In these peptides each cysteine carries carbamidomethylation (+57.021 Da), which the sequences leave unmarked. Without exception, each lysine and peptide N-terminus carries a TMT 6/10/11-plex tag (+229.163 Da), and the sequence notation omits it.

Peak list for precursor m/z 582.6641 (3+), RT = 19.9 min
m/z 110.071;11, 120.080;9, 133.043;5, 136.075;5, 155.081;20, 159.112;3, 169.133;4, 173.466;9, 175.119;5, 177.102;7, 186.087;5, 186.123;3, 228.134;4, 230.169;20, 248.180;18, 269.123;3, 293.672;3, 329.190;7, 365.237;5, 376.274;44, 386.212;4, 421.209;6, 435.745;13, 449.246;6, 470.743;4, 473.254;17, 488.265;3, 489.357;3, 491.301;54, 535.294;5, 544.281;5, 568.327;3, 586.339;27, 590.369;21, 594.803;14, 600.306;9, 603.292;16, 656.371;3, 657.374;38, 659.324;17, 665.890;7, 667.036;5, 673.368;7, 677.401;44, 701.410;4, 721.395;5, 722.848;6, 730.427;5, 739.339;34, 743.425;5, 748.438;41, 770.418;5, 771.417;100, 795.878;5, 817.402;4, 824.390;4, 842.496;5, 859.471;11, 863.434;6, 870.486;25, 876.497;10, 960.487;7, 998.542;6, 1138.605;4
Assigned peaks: 376.274: y1+, 491.301: y2+, 590.369: y3+, 677.401: y4+, 748.438: y5+, 876.497: y6+, 473.254: b2+, 586.339: b3+, 657.374: b4+, 771.417: b5+, 870.486: b6+, 998.542: b7+, 730.427: y5-H2O+, 859.471: y6-NH3+, 568.327: b3-H2O+, 1138.605: b9-H2O+, 743.425: a5+, 842.496: a6+, 186.087: int. AN, 228.134: int. VQ, 230.169: whole tag
ID: NELANVQASVDK (prob. 99%)
Formula: C69[13C]8H130N18[15N]2O25
Theoretical neutral mass: 1744.9725 Da
Precursor mass error: -1.2 ppm
Protein match: Putative cell fusion protein (CTHT_0014600, G0S1S1)
Location: 751-762

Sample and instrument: Taxonomy: Thermochaetoides thermophila. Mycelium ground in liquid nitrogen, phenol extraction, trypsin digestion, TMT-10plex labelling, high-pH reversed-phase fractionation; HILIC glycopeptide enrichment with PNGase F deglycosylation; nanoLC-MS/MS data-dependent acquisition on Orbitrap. Sample details: strain: CGMCC 3.17990; material: mycelium; medium: CCM medium; time: 3 days growth; temperature: 30, 50 and 55 °C mixed in one TMT set; fraction: 14. Protein digestion was performed with trypsin. The instrument in this experiment was Q Exactive Plus; ions were fragmented by HCD.